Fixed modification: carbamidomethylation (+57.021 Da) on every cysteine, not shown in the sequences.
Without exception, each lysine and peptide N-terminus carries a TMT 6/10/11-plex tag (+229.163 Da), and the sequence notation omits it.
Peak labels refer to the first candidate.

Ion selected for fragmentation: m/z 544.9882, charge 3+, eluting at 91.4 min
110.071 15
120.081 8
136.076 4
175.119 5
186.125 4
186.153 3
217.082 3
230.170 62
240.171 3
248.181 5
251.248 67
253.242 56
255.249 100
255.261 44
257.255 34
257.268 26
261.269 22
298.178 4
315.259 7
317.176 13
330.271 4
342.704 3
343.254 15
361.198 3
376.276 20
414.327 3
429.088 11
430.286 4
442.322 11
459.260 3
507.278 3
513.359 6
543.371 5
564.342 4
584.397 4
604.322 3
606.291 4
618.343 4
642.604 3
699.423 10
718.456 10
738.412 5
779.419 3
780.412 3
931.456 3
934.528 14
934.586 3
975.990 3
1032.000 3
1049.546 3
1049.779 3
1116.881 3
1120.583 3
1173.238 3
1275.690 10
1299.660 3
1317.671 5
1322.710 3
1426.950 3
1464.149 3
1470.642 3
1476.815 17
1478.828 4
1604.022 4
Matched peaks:
230.17 → cleaved tag
315.26 → a1
343.25 → b1
376.28 → y1
414.33 → a2
442.32 → b2
459.26 → y5-NH3 2+
513.36 → b3
584.40 → b4
699.42 → b5
718.46 → y3
934.53 → y5
1049.55 → y6
1120.58 → y7
Proposed peptides:
1. LVAADSEWRK	90%
Cleavages seen: 7 of 9; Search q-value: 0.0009; Protein's organism: Cyprinodon variegatus; Precursor neutral mass: 1631.943 Da; Residues whose order the peaks leave open: S6-E7, W8-R9

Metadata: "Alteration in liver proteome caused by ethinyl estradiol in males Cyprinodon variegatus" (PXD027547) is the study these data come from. This sample is of Cyprinodon variegatus origin. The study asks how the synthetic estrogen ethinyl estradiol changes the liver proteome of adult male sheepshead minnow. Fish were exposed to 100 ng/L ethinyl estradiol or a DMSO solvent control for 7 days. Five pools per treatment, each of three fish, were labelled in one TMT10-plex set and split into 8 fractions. Proteins were subjected to digestion with trypsin. Acquired on LTQ Orbitrap Elite.